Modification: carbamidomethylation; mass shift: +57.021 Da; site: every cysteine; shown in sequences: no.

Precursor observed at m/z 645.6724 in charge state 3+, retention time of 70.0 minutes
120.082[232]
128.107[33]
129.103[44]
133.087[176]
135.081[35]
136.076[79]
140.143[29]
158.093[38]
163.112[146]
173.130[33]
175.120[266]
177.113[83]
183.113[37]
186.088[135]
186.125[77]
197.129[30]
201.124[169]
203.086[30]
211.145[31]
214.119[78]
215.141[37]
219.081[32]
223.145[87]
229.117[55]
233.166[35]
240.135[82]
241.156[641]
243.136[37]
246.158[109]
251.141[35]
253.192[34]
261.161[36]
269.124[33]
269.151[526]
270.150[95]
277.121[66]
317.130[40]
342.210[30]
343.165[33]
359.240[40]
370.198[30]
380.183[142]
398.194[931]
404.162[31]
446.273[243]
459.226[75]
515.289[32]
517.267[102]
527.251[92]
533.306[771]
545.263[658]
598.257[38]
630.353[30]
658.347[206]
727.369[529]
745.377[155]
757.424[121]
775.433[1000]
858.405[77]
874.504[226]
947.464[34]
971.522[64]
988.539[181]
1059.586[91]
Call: (+26.02)-ELEFLSMANVELSSLAR, probability 0.90
Calculated mass: 1933.9819 Da
Cleavages seen: 14 of 16
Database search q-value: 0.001
Protein match: Acidic leucine-rich nuclear phosphoprotein 32 family member E (ANP32E, Q9BTT0)
Interpreted peaks: {"imm F": 120.082, "y1-NH3": 158.093, "internal LS-CO": 173.130, "y1": 175.120, "internal LS-H2O": 183.113, "internal AN": 186.088, "internal NV-CO": 186.125, "internal LS": 201.124, "internal MA": 203.086, "internal NV": 214.119, "internal LE-CO": 215.141, "internal SM": 219.081, "internal FL-CO": 233.166, "a2": 241.156, "internal LE": 243.136, "y2": 246.158, "b2-H2O": 251.141, "internal FL": 261.161, "b2": 269.151, "internal EF": 277.121, "internal MAN": 317.130, "internal NVE": 343.165, "y3": 359.240, "a3": 370.198, "b3-H2O": 380.183, "b3": 398.194, "internal SMAN": 404.162, "y4": 446.273, "a4": 517.267, "b4-H2O": 527.251, "y5": 533.306, "b4": 545.263, "a5": 630.353, "b5": 658.347, "b6-H2O": 727.369, "b6": 745.377, "y7-H2O": 757.424, "y7": 775.433, "b7-H2O": 858.405, "y8": 874.504, "b8": 947.464, "y9-NH3": 971.522, "y9": 988.539, "y10": 1059.586}

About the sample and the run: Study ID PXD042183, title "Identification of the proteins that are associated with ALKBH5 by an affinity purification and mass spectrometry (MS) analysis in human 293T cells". The sample comes from Homo sapiens. Proteins were subjected to digestion with trypsin. Spectra were recorded on Q Exactive using HCD fragmentation.